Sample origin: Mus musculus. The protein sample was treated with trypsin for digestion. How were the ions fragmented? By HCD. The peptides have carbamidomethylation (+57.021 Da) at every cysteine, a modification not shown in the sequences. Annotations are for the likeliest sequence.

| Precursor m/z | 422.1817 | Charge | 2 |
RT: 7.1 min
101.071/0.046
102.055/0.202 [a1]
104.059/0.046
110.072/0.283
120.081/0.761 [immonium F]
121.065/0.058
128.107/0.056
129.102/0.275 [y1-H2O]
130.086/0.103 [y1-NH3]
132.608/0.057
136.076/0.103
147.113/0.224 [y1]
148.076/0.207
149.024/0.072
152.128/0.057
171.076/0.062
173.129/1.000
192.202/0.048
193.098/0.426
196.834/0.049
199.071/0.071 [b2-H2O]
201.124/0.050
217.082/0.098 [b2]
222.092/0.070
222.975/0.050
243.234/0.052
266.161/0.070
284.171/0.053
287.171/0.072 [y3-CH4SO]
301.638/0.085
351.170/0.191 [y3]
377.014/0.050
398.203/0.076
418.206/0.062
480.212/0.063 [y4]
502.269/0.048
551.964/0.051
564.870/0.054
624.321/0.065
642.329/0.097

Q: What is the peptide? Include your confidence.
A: ESFEGM(ox)K (98%)